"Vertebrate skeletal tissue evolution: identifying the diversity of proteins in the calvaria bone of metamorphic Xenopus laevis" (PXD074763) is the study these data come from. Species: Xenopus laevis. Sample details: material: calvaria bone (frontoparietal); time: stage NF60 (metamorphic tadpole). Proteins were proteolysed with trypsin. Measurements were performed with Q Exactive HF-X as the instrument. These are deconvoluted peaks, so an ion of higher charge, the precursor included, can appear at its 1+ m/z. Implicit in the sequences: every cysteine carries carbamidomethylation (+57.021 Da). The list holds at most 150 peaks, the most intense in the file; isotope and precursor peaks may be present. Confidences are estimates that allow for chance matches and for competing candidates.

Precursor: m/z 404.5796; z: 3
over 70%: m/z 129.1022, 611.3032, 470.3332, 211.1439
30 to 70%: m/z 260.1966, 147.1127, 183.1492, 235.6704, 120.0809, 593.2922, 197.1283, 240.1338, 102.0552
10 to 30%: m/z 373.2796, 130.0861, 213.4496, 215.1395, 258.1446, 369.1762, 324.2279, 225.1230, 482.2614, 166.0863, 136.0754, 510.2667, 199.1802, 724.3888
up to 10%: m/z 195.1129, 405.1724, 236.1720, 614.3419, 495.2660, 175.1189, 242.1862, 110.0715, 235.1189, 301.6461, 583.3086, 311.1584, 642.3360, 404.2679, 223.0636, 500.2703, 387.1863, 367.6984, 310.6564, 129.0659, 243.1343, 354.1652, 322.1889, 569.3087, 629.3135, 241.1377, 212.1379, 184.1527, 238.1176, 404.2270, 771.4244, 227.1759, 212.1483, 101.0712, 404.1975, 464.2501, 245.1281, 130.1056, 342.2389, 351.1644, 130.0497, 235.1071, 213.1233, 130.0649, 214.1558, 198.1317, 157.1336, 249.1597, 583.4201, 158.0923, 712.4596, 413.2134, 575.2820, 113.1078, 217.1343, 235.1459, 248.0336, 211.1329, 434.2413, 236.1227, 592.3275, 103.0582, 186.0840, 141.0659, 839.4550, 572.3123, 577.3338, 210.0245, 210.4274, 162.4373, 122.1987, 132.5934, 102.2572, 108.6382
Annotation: {"147.11": "y1", "260.20": "y2", "373.28": "y3", "470.33": "y4", "235.67": "y4²⁺", "583.42": "y5", "712.46": "y6", "243.13": "b2", "500.27": "b4", "629.31": "b5", "839.46": "b7", "129.10": "y1-H2O", "130.09": "y1-NH3", "242.19": "y2-H2O", "225.12": "b2-H2O", "354.17": "b3-H2O", "482.26": "b4-H2O", "611.30": "b5-H2O", "724.39": "b6-H2O", "102.06": "a1", "215.14": "a2", "183.15": "int. LP-CO", "199.18": "int. II-CO", "211.14": "int. LP", "227.18": "int. II", "240.13": "int. EK-H2O", "258.14": "int. EK", "324.23": "int. LPI", "369.18": "int. EKE-H2O", "387.19": "int. EKE", "103.06": "a1 isotope", "184.15": "int. LP-CO isotope", "212.15": "int. LP isotope", "236.17": "y4²⁺ isotope", "241.14": "int. EK-H2O isotope"}
Sequence: ELEKELPIIK, probability 0.99
Modified residues: none | Theoretical neutral mass: 1210.7173 Da | Precursor mass error: -0.3 ppm | Matched intensity: 69% | Cleavages seen: 7 of 9 | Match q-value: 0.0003 | Precursor neutral mass: 1210.717 Da